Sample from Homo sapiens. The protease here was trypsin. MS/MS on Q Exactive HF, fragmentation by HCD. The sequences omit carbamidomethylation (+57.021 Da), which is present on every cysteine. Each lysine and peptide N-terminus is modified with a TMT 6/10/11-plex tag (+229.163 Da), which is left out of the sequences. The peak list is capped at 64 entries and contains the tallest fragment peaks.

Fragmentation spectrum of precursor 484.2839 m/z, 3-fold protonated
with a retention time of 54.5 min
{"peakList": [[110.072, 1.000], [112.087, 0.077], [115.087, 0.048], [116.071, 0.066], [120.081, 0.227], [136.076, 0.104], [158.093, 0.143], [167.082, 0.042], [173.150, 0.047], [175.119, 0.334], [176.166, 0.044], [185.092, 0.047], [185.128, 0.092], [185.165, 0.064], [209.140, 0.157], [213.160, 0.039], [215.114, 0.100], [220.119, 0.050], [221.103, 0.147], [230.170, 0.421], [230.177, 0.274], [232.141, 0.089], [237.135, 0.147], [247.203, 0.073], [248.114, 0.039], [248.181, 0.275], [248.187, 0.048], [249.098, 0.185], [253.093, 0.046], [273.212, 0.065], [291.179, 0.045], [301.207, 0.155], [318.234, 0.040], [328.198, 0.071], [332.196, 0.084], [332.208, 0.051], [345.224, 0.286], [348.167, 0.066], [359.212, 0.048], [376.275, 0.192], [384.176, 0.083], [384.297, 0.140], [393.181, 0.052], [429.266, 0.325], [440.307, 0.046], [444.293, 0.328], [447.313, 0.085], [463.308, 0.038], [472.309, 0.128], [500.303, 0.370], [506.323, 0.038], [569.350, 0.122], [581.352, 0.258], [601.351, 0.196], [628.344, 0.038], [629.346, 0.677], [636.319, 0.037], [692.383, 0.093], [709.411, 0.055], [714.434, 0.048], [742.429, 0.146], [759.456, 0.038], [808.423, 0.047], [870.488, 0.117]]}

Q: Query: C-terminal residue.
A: Arginine, symbol R.

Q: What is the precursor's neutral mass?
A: 1449.830 Da, found by subtracting 1.00728 from the m/z and multiplying the difference by 3.

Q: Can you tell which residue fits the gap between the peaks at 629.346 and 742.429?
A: Taking the difference yields 113.083, in agreement with leucine or isoleucine (L/I), residue mass 113.084.

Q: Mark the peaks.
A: 110.072 is Imm-H; 112.087 is Imm-R-NH3; 158.093 is y1-NH3+; 175.119 is y1+; 185.165 is internal-VL-CO; 209.140 is internal-HV-CO; 213.160 is internal-VL; 215.114 is y2-NH3+; 230.170 is intact tag; 232.141 is y2+; 237.135 is internal-HV; 273.212 is a1+; 291.179 is y5++; 301.207 is b1+; 328.198 is y3-NH3+; 345.224 is y3+; 429.266 is b2+; 444.293 is y4+; 472.309 is a3+; 500.303 is b3+; 581.352 is y5+; 601.351 is b9-H2O++; 629.346 is b4+; 692.383 is y6-NH3+; 709.411 is y6+; 714.434 is a5+; 742.429 is b5+; 870.488 is b6+

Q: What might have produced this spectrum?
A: AQAELQHVLGR
Probability: 0.99

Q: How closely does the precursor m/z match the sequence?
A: Calculated m/z: 484.2824; error: +3.0 ppm.

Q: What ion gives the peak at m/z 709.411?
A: mz=709.411; ion=y6+; description=the last 6 residues (QHVLGR), charge 1+

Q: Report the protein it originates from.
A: Sphingomyelin phosphodiesterase 2 (SMPD2, O60906), residues 385 to 395.